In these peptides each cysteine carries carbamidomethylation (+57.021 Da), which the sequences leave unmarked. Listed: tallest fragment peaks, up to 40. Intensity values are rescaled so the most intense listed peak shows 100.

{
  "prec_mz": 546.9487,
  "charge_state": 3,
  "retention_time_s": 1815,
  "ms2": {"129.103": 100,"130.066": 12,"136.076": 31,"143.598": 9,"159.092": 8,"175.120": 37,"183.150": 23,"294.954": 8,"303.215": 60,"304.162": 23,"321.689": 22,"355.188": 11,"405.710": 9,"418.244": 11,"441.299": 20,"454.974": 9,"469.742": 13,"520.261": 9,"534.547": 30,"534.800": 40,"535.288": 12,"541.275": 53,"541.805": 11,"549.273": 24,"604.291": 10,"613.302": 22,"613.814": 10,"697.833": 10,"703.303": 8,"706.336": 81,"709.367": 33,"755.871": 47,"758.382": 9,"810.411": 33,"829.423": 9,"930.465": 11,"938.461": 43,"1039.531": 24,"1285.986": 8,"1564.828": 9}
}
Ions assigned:
- y(1), 175.120
- y(2), 303.215
- y(3), 418.244
- y(5), 709.367
- y(5)^2+, 355.188
- y(6), 810.411
- y(6)^2+, 405.710
- y(8), 938.461
- y(8)^2+, 469.742
- y(9), 1039.531
- y(9)^2+, 520.261
- y(10)^2+, 613.302
- y(12)^2+, 706.336
- y(13)^2+, 755.871
- b(7), 758.382
- b(8), 829.423
- b(9), 930.465
- y(2)-17^2+, 143.598
- y(10)-18^2+, 604.291
- y(12)-17^2+, 697.833
- precursor-17^3+, 541.275
- Imm-Y, 136.076
- Imm-W, 159.092
Candidates, best first:
1) KVADWTGATYQDKR (prob. 0.99)
Chemical formula: C72H111N21O23
Theoretical neutral mass: 1637.8162 Da
Mass error: +4.9 ppm
Intensity explained: 61%
Source protein: Eukaryotic translation initiation factor 3 subunit D (EIF3D, O15371)
Residues: 41-54
Measured neutral mass: 1637.824 Da

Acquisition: This one is from Homo sapiens. Fragmentation used: HCD.